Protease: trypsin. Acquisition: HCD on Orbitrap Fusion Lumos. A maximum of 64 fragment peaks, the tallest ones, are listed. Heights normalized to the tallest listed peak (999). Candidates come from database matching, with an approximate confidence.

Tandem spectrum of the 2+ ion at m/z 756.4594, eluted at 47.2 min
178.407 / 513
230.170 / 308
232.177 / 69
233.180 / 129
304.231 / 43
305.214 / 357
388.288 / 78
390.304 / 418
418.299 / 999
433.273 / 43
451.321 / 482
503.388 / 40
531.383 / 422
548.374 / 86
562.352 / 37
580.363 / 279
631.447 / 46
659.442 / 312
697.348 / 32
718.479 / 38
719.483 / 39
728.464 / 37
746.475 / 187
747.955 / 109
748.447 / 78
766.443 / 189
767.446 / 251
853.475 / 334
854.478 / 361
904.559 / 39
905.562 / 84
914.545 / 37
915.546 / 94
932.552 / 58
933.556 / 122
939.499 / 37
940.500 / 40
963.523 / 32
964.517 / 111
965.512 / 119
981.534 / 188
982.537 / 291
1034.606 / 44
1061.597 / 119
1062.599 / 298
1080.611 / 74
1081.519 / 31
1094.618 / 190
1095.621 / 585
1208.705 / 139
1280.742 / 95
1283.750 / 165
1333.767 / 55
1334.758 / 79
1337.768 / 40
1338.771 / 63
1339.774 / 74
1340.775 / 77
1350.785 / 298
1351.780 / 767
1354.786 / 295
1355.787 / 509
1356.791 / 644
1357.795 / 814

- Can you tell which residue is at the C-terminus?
  K (lysine).

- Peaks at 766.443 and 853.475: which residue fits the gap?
  The gap comes to 87.032. The residue that fits is serine (S), residue mass 87.032.

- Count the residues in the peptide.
  7 residues long.

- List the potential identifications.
  1. [TMTpro]-IIQSWEK[TMTpro] - 0.99

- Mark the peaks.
  y1+	451.321
y2+	580.363
y3+	766.443
y4+	853.475
y5+	981.534
y6+	1094.618
b1+	418.299
b2+	531.383
b3+	659.442
b4+	746.475
b5+	932.552
b6+	1061.597
y2-H2O+	562.352
y5-H2O+	963.523
b4-H2O+	728.464
b5-H2O+	914.545
a1+	390.304
a2+	503.388
a3+	631.447
a4+	718.479
a5+	904.559
whole tag	305.214
y4+ M+1	854.478

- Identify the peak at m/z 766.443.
  The ion y3+ accounts for m/z 766.443: the last 3 residues (WEK), charge 1+.

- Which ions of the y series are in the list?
  y1, y2, y3, y4, y5 and y6.

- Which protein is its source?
  Condensin-2 complex subunit D3 (NCAPD3, P42695), residues 737 to 743.

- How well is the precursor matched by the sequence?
  The calculated m/z comes out at 756.4575, for an error of +2.5 ppm.